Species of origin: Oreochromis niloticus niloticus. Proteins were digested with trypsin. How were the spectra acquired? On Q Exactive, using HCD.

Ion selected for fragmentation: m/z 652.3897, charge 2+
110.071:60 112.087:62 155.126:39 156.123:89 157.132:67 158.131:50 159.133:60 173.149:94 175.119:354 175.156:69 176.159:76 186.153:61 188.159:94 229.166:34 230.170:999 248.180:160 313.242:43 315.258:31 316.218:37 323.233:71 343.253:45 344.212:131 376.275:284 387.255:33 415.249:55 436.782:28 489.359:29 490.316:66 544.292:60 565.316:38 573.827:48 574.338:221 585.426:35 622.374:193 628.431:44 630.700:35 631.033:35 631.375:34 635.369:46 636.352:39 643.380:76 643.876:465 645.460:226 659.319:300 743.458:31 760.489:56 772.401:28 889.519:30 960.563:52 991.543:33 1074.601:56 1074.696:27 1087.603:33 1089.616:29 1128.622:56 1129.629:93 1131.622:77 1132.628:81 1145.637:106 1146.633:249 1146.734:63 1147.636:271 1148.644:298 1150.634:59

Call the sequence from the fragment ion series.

Precursor (2+) at m/z 652.3897: neutral mass 1302.765 Da.

y series, C-terminal residue first, counted from water plus a proton (19.018):
y1 175.119: +156.101 = R
y3 645.460: +470.341 = a gap that could be K(+229.16) + L/I
y4 760.489: +115.029 = D
y6 960.563: +200.074 = a gap that could be A + E
Intact peptide (MH+) less the final y ion: 343.21 = N with the terminal +229.16

For the b series, read from the N-terminus and start from a proton (1.007):
b1 344.212: +343.205 = N with the terminal +229.16
b2 415.249: +71.037 = A
b3 544.292: +129.043 = E
b4 659.319: +115.027 = D
b5 772.401: +113.082 = L/I
MH+ minus water minus the last b ion: 513.36 = a gap that could be K(+229.16) + R

Between the cleavages of b 772.401 and y 175.119, by the precursor mass: 357.26 = K(+229.16)

The spectrum is assigned to [+229.1629]-NAEDLK[+229.1629]R, calculated mass 1302.766 Da. These steps cannot tell L from I.

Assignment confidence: almost certain
Peak annotations:
ion	m/z
y1	175.12
y3	645.46
y4	760.49
y6	960.56
b1	344.21
b2	415.25
b3	544.29
b4	659.32
b5	772.40
y3-NH3	628.43
y4-NH3	743.46
a1	316.22
a2	387.26
parent-H2O^2	643.38
parent-NH3^2	643.88
R-NH3 immonium	112.09
whole tag	230.17